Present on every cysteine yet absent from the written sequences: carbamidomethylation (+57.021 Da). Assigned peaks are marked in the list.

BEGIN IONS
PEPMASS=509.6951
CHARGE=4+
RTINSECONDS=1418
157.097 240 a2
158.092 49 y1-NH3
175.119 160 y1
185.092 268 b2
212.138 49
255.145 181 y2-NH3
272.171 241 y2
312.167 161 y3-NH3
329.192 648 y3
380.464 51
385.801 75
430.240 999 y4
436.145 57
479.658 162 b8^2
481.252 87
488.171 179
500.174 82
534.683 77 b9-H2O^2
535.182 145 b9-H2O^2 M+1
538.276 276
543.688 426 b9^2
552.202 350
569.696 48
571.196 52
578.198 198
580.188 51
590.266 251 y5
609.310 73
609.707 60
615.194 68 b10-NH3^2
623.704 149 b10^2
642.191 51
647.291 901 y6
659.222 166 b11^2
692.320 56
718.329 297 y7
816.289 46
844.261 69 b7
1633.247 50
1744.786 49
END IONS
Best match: SPSDCCHNQCAAGCTGPR at M+1 (highly likely, 90%)
Modified residues: only the fixed ones; Elemental formula: C75H119N29O30S4; Calculated mass: 2033.7560 Da; Intensity explained: 74%; Protein match: Epidermal growth factor receptor (EGFR, P00533); Organism: Homo sapiens; Observed mass: 2034.751 Da (M+1 peak)

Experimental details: Sample: Homo sapiens. Sample details: material: cells; genotype: EGFR Y998A; extract: EGFR immunoprecipitate; method: AP-MS, Q Exactive. The peptides result from digestion with trypsin. The experiment used HCD for fragmentation.